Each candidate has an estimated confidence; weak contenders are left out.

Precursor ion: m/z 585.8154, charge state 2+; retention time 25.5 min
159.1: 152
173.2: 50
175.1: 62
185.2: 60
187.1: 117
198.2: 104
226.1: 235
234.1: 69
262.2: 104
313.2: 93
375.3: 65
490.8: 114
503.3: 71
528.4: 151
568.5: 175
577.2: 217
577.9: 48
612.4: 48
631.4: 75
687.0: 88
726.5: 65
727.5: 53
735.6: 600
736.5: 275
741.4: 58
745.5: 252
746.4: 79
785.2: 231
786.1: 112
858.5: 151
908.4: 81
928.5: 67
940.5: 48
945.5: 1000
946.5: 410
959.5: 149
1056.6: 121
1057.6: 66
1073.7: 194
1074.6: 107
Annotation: y1 +R at 175.1 | y2 +S at 262.2 | y3 +L at 375.3 | y4 +Q at 503.3 | y5 +Q at 631.4 | y6 +N at 745.5 | y7 +L at 858.5 | y8 +S at 945.5 | y9 +Q at 1073.7 | b2 +PQ at 226.1 | b3 +S at 313.2 | y8-NH3 at 928.5 | y9-NH3 at 1056.6 | y9-H2O++ at 528.4 | a2 at 198.2 | precursor-H2O++ at 577.2 | y6 iso1 at 746.4 | y8 iso1 at 946.5 | y9-NH3 iso1 at 1057.6 | y9 iso1 at 1074.6
Rank 1: PQSLNQQLSR
Certainty: near certain, 99%
Elemental formula: C48H83N17O17; Calculated monoisotopic mass: 1169.6153 Da; Error: +0.8 ppm; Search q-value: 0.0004; Stretches of unproven order: none

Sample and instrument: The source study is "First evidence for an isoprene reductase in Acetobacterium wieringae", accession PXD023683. Recorded for this sample: organism: enrichment culture (Acetobacterium wieringae and Comamonas sp.); material: cells; medium: H2/bicarbonate minimal medium; treatment: isoprene; time: 10 days. Protease for the digest: trypsin. The mass spectrometer used was Orbitrap Fusion Lumos, with HCD as the fragmentation method. Fragment masses are of low resolution, good to about 0.5 m/z.